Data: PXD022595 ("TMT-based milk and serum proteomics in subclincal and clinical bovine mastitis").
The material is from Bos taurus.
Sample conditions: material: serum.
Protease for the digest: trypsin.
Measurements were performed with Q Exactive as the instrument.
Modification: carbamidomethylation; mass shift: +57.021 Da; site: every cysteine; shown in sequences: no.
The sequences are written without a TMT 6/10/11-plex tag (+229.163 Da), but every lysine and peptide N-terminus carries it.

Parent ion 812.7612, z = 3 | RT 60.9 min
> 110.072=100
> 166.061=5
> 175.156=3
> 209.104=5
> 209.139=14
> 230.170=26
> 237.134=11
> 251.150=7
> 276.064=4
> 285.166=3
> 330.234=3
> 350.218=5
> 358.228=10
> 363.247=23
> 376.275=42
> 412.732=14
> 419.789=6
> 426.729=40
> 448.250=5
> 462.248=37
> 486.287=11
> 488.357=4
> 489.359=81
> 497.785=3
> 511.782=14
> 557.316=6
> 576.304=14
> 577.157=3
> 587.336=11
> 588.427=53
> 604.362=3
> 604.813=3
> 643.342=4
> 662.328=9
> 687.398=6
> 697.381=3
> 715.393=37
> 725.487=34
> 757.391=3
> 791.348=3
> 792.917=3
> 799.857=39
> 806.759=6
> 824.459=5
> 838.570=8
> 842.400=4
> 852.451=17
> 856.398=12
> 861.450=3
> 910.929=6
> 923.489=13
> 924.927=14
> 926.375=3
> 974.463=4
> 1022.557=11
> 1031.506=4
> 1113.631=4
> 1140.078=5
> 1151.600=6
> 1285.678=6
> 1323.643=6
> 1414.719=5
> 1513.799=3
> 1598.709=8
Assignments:
110.072  immonium H
209.104  int HA
209.139  int HV-28
230.170  whole tag
237.134  int HV
251.150  int IH
276.064  int DC
330.234  a1
350.218  int IHV
358.228  b1
363.247  y4^2+
376.275  y1
419.789  y5^2+
426.729  b5^2+
462.248  b6^2+
486.287  b2
489.359  y2
511.782  b7^2+
557.316  y7^2+
576.304  b8^2+
587.336  b3
588.427  y3
604.813  b9^2+
643.342  y9^2+
662.328  b10^2+
687.398  a4
697.381  b4-18
715.393  b4
725.487  y4
757.391  y11^2+
791.348  b12-17^2+
792.917  y12^2+
799.857  b12^2+
806.759  precursor-18^3+
824.459  a5
838.570  y5
852.451  b5
856.398  b13^2+
861.450  y13^2+
923.489  b6
924.927  b14^2+
974.463  b15^2+
1022.557  b7
1031.506  y16-17^2+
1113.631  y7
1151.600  b8
1285.678  y9
1323.643  b10
1414.719  y10
1513.799  y11
1598.709  b12
ID: QQTQHAVEGDCDIHVLK (confidence 99%)
Molecular formula: C98[13C]8H172N28[15N]2O33S; Theoretical neutral mass: 2435.2633 Da; Error: -0.6 ppm; Intensity explained: 93%; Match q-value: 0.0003; Protein match: Alpha-2-HS-glycoprotein (AHSG, P12763); Organism: Bos taurus; Observed mass: 2435.262 Da